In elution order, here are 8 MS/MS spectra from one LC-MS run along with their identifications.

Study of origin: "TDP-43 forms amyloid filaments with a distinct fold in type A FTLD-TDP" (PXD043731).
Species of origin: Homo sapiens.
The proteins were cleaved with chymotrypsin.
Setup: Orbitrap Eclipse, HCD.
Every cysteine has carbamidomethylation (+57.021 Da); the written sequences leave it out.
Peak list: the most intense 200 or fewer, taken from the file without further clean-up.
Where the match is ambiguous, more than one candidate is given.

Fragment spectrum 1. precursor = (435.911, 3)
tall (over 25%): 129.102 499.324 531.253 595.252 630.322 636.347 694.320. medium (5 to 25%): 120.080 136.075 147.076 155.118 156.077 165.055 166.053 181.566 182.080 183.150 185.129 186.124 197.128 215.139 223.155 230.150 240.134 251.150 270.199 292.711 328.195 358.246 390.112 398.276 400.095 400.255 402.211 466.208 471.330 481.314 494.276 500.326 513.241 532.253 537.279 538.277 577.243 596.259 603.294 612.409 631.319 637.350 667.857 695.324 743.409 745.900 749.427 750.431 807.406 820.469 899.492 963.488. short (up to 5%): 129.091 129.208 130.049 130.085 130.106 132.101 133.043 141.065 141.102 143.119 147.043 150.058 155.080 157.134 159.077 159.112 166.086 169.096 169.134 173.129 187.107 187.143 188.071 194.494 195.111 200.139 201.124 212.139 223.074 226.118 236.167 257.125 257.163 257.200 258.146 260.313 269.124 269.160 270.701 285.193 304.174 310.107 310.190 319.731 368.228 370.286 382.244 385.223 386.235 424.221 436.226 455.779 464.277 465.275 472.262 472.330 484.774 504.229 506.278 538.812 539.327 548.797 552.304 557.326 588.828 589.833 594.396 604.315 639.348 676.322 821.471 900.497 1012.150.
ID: LTKGVIVERSGM(ox)
Match confidence: firm, 99%
Matched peaks: 595.25: y5; 630.32: y6-CH4SO; 694.32: y6; 531.25: y5-CH4SO; 499.32: b5; 471.33: a5; 612.41: b6; 695.32: y6 13C; 466.21: y4; 807.41: y7; 400.26: b4; 481.31: b5-H2O; 402.21: y4-CH4SO; 166.05: y1; 899.49: y9-CH4SO; 596.26: y5 13C; 631.32: y6-CH4SO 13C; 963.49: y9; 577.24: y5-H2O; 197.13: b2-H2O; 215.14: b2; 532.25: y5-CH4SO 13C; 398.28: int(KGVI); 500.33: b5 13C; 743.41: y7-CH4SO; 285.19: int(KGV); 594.40: b6-H2O; 310.11: y3; 472.33: a5 13C; 187.14: a2; 382.24: b4-H2O; 385.22: int(VER); 900.50: y9-CH4SO 13C; 159.08: y2-CH4SO; 223.07: y2

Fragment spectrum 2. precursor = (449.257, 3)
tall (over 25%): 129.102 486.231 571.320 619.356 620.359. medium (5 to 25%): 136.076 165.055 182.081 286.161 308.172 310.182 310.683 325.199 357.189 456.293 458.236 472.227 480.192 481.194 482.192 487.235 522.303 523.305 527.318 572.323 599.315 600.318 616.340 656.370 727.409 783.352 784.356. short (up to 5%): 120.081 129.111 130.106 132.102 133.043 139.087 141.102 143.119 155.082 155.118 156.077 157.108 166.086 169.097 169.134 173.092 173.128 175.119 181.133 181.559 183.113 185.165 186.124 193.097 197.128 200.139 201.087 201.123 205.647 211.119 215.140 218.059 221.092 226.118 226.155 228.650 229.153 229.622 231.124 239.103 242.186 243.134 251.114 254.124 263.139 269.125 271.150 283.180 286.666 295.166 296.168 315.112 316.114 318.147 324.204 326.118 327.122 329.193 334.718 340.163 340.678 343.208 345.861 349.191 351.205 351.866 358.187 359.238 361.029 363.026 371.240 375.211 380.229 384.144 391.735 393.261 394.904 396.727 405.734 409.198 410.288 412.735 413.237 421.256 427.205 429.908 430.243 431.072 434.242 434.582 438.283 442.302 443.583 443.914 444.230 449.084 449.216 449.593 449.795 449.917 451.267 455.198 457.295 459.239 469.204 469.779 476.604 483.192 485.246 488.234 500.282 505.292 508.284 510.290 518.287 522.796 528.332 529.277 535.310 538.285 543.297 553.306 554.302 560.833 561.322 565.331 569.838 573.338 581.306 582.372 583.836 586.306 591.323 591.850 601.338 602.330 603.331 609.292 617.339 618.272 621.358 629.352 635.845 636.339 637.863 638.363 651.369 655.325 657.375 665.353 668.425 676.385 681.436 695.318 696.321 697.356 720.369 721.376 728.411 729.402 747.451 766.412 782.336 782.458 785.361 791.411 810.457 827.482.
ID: AERELKPARIY
Match confidence: firm, 99%
Matched peaks: 619.36: y5; 571.32: a5; 486.23: b4; 620.36: y5 13C; 599.32: b5; 522.30: y4; 310.18: y5²⁺; 727.41: b6; 458.24: a4; 136.08: immonium Y; 182.08: y1; 357.19: b3; 325.20: int(PAR); 572.32: a5 13C; 310.68: y5²⁺ 13C; 523.31: y4 13C; 600.32: b5 13C; 487.24: b4 13C; 728.41: b6 13C; 469.20: b4-NH3; 451.27: y3; 438.28: int(PARI); 242.19: int(LK); 173.09: a2; 602.33: y5-NH3; 459.24: a4 13C; 340.16: b3-NH3; 747.45: y6; 226.16: int(KP); 201.09: b2; 638.36: y10²⁺ 13C; 434.24: y3-NH3; 215.14: int(EL-CO); 637.86: y10²⁺; 141.10: int(PA-CO); 621.36: y5 13C2; 295.17: y2; 412.74: b7²⁺; 629.35: y10-NH3²⁺; 169.10: int(PA); 573.34: y9²⁺; 581.31: b5-H2O; 443.58: prec-NH3³⁺; 329.19: a3; 413.24: b7²⁺ 13C; 443.91: prec-NH3³⁺ 13C; 603.33: y5-NH3 13C; 488.23: b4 13C2; 243.13: int(EL)

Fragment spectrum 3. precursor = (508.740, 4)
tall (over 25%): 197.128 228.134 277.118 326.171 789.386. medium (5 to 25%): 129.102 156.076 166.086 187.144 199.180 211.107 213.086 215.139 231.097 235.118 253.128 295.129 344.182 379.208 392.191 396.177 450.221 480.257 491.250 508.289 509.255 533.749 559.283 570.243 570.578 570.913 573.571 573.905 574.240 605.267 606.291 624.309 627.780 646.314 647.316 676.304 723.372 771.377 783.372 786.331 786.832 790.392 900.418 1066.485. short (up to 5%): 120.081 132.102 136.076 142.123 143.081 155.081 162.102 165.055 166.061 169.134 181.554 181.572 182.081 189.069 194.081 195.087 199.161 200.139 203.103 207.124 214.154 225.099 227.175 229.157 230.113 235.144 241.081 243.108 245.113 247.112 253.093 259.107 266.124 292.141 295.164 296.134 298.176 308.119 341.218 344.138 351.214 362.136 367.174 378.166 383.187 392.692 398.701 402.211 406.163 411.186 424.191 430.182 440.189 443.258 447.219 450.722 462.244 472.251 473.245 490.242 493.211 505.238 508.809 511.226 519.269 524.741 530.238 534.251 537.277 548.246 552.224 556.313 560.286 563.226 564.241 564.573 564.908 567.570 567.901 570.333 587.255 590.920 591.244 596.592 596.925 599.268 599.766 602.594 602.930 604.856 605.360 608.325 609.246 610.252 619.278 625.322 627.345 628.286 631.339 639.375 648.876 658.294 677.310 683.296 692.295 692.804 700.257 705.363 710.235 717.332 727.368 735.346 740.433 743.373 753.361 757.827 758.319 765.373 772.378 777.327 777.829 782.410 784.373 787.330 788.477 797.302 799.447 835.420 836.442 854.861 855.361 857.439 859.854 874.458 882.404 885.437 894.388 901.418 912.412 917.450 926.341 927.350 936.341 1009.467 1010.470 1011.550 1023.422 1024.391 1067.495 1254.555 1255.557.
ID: LLPHGMEGMGPEHSSARPE
Match confidence: firm, 99%
Matched peaks: 646.31: y6; 199.18: a2; 570.24: y16³⁺; 570.58: y16³⁺ 13C; 533.75: y10²⁺; 783.37: y7; 786.33: y15²⁺; 392.19: y7²⁺; 559.28: y5; 786.83: y15²⁺ 13C; 647.32: y6 13C; 627.78: y12²⁺; 570.91: y16³⁺ 13C2; 1066.49: y10; 628.29: y12²⁺ 13C; 245.11: y2; 534.25: y10²⁺ 13C; 1009.47: y9; 912.41: y8; 784.37: y7 13C; 787.33: y15²⁺ 13C2; 505.24: y9²⁺; 602.93: y17³⁺ 13C; 854.86: y16²⁺; 227.18: b2; 777.33: y15-H2O²⁺; 692.30: y13²⁺; 855.36: y16²⁺ 13C; 602.59: y17³⁺; 392.69: y7²⁺ 13C; 1067.50: y10 13C; 683.30: y13-H2O²⁺; 777.83: y15-H2O²⁺ 13C; 1255.56: y12 13C; 1254.56: y12; 472.25: y4; 599.27: y11²⁺; 524.74: y10-H2O²⁺; 757.83: y14²⁺; 631.34: b6-H2O; 383.19: y7-H2O²⁺; 1010.47: y9 13C; 835.42: b8; 599.77: y11²⁺ 13C; 560.29: y5 13C

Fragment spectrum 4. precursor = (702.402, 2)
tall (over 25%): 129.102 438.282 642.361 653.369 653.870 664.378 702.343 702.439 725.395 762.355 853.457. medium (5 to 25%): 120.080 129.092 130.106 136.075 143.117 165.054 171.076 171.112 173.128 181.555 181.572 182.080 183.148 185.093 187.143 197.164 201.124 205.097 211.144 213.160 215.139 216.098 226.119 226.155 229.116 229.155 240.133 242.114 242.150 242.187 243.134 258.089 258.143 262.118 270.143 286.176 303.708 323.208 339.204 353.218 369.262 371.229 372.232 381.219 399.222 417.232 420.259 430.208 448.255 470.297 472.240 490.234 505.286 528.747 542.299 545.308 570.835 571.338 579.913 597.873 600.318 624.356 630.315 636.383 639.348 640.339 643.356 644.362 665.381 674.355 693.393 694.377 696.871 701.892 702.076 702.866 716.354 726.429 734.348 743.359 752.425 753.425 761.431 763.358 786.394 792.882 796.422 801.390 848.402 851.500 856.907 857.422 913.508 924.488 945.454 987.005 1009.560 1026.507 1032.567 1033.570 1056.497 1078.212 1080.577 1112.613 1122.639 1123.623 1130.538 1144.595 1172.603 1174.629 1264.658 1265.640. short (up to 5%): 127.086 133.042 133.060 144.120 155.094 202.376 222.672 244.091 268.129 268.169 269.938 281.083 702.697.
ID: KELPLQKGDIVY at M+1
Match confidence: good, 90%
Matched peaks: 371.23: b3; 240.13: b2-H2O; 136.08: immonium Y; 1032.57: y9; 182.08: y1; 1122.64: b10; 505.29: b9²⁺; 1033.57: y9 13C; 258.14: b2; 694.38: y6; 353.22: b3-H2O; 1009.56: b9; 693.39: prec-NH3²⁺; 372.23: b3 13C

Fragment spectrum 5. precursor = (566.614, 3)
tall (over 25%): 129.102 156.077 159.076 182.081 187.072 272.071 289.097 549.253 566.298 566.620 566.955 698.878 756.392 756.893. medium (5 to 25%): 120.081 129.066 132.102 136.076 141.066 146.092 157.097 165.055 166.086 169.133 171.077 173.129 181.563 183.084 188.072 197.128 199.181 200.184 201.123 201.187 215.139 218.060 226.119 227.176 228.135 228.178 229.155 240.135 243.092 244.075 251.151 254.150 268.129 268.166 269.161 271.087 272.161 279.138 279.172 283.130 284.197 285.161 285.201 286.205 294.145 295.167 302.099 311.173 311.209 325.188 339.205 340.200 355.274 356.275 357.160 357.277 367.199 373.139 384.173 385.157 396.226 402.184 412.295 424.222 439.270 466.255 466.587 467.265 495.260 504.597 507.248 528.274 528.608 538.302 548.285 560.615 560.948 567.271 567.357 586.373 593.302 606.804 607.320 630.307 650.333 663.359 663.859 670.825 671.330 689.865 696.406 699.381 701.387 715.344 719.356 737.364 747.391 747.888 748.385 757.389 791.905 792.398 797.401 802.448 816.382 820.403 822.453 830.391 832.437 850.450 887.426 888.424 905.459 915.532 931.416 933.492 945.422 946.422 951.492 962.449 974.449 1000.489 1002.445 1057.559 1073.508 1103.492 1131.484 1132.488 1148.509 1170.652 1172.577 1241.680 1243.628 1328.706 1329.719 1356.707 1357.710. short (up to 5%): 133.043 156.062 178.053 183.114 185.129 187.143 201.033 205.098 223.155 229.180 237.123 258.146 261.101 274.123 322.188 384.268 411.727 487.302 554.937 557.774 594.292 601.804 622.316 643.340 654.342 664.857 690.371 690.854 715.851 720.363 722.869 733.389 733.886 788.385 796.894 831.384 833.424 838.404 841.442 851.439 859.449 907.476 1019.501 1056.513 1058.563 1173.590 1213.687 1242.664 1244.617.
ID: DADAIRECAEKVALH
Match confidence: firm, 99%
Matched peaks: 156.08: y1; 159.08: a2; 756.39: y13²⁺; 756.89: y13²⁺ 13C; 187.07: b2; 698.88: y12²⁺; 566.62: prec³⁺; 566.96: prec³⁺ 13C; 302.10: b3; 699.38: y12²⁺ 13C; 1131.48: b10; 269.16: y2; 284.20: int(VAL); 340.20: y3; 663.36: y11²⁺; 663.86: y11²⁺ 13C; 439.27: y4; 528.61: y14³⁺ 13C; 757.39: y13²⁺ 13C2; 528.27: y14³⁺; 747.89: y13-NH3²⁺; 1002.45: b9; 251.15: y2-H2O; 560.62: prec-H2O³⁺; 1132.49: b10 13C; 373.14: b4; 931.42: b8; 696.41: y6; 747.39: y13-H2O²⁺; 412.30: int(KVAL); 670.83: b12-H2O²⁺; 504.60: y13³⁺; 466.26: y12³⁺; 715.34: b13²⁺; 748.39: y13-NH3²⁺ 13C; 974.45: a9; 1103.49: a10; 671.33: b12-H2O²⁺ 13C; 791.91: y14²⁺; 560.95: prec-H2O³⁺ 13C; 606.80: y10²⁺; 466.59: y12³⁺ 13C; 689.87: y12-H2O²⁺; 654.34: y11-H2O²⁺; 690.37: y12-H2O²⁺ 13C; 715.85: b13²⁺ 13C; 1056.51: y9; 322.19: y3-H2O; 133.04: immonium C(cam)

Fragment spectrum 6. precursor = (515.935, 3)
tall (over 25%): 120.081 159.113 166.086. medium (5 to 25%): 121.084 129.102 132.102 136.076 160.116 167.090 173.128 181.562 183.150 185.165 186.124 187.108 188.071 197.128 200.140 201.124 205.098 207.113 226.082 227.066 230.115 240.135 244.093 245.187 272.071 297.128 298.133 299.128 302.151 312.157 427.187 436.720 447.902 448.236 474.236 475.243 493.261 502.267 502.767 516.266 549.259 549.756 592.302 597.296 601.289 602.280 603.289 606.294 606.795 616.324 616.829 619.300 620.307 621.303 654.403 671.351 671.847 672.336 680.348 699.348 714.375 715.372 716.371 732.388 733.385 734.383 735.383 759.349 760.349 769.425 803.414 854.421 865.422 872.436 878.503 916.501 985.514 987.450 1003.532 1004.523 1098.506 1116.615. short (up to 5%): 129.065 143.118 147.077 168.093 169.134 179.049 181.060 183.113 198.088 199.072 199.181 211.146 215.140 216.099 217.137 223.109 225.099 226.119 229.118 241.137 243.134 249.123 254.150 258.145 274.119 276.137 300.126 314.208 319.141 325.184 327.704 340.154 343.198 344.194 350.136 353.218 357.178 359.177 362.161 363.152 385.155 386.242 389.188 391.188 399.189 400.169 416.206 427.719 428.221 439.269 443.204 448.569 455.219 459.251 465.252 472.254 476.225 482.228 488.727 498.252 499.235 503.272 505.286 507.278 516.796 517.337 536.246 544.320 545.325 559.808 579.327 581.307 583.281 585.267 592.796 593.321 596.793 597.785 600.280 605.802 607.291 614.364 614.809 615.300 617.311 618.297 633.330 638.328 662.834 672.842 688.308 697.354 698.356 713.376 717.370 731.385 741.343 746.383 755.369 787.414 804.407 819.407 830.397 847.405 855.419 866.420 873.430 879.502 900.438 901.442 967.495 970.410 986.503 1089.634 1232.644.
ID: SVQDISFDHSGKLL
Match confidence: firm, 99%
Matched peaks: 159.11: a2; 120.08: immonium F; 502.27: y9²⁺; 671.85: y12-NH3²⁺; 245.19: y2; 187.11: b2; 1003.53: y9; 132.10: y1; 671.35: y12-H2O²⁺; 616.32: y11²⁺; 502.77: y9²⁺ 13C; 1098.51: b10-H2O; 121.08: immonium F 13C; 160.12: a2 13C; 769.43: y7; 654.40: y6; 916.50: y8; 985.51: y9-H2O; 616.83: y11²⁺ 13C; 699.35: b13-NH3²⁺; 493.26: y9-H2O²⁺; 680.35: y12²⁺; 1116.62: y10; 986.50: y9-NH3; 357.18: int(QDI); 386.24: int(SGKL); 503.27: y9²⁺ 13C2; 327.70: y6²⁺; 350.14: int(SFD)

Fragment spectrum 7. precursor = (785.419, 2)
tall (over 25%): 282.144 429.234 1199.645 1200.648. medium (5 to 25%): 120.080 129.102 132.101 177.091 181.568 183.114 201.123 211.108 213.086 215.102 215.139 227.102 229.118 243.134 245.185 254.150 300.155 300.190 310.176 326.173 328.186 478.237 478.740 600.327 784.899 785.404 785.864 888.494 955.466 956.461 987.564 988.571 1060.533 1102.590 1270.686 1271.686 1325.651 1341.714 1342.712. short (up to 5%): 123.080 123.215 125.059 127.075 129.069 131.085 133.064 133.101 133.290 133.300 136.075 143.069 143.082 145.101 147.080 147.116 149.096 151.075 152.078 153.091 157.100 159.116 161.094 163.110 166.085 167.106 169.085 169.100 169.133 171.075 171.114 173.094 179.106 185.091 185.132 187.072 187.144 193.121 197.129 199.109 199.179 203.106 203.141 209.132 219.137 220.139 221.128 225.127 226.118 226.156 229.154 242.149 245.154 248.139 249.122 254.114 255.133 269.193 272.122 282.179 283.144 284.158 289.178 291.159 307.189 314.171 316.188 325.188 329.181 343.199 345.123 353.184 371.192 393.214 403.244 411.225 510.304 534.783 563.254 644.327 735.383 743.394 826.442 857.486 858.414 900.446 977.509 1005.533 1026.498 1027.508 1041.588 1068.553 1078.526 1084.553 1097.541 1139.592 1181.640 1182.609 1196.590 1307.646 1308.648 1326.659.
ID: EVAAPDVGRMGIEIL
Match confidence: firm, 99%
Matched peaks: 1199.65: y11; 1200.65: y11 13C; 282.14: b3-H2O; 201.12: a2; 300.16: b3; 229.12: b2; 987.56: y9; 1341.71: y13; 888.49: y8; 1270.69: y12; 1271.69: y12 13C; 215.14: int(IE-CO); 1342.71: y13 13C; 243.13: int(IE); 1325.65: b13; 245.19: y2; 988.57: y9 13C; 600.33: y11²⁺; 1102.59: y10; 211.11: b2-H2O; 213.09: int(PD); 215.10: int(DV); 132.10: y1; 171.11: int(VA); 1326.66: b13 13C; 1308.65: b13-H2O 13C; 343.20: a4; 1026.50: b10; 283.14: b3-H2O 13C; 1182.61: y11-NH3; 353.18: b4-H2O; 1307.65: b13-H2O; 1181.64: y11-H2O; 371.19: b4; 1027.51: b10 13C; 272.12: int(DVG); 185.09: int(PD-CO); 242.15: int(VAA); 143.08: int(AA)

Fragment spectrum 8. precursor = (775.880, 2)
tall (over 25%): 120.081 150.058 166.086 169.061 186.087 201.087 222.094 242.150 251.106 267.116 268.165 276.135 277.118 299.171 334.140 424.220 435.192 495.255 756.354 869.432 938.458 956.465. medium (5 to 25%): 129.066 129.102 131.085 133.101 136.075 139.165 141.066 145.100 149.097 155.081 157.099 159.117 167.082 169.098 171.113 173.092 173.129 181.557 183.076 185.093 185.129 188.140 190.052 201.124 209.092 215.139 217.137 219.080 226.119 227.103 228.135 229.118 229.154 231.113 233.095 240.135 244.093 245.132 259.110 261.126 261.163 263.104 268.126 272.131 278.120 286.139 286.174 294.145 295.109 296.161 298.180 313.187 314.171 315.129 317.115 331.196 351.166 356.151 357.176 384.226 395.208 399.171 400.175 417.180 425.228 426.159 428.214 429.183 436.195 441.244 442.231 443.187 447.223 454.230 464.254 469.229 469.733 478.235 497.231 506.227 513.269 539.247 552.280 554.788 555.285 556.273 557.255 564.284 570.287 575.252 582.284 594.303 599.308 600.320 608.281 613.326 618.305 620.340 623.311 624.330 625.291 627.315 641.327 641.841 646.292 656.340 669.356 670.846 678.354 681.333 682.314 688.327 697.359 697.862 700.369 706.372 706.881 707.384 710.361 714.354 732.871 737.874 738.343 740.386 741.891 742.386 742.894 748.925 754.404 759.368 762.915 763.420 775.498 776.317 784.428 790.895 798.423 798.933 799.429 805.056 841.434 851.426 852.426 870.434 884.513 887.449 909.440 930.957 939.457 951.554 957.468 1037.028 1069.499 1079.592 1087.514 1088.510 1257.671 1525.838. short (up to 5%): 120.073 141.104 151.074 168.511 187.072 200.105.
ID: EALQAGADISMIGQF
Match confidence: firm, 99%
Matched peaks: 277.12: y2-NH3; 938.46: b10-H2O; 276.14: y2-H2O; 756.35: b8; 334.14: y3-NH3; 956.47: b10; 869.43: b9; 299.17: int(IGQ); 120.08: immonium F; 495.26: b5-H2O; 166.09: y1; 201.09: b2; 424.22: b4-H2O; 939.46: b10-H2O 13C; 351.17: y3; 513.27: b5; 1069.50: b11-H2O; 294.15: y2; 442.23: b4; 870.43: b9 13C; 641.33: b7; 313.19: int(ALQ); 296.16: b3-H2O; 552.28: b6-H2O; 173.09: a2; 570.29: b6; 738.34: b8-H2O; 314.17: b3; 315.13: int(AGAD); 623.31: b7-H2O; 1087.51: b11; 384.23: int(ALQA); 1088.51: b11 13C; 851.43: b9-H2O; 278.12: y2-NH3 13C; 957.47: b10 13C; 447.22: y4-NH3; 357.18: int(GADI); 464.25: y4; 852.43: b9-H2O 13C; 613.33: a7; 286.17: a3; 682.31: y6; 183.08: b2-H2O; 244.09: int(GAD); 200.11: int(AGA)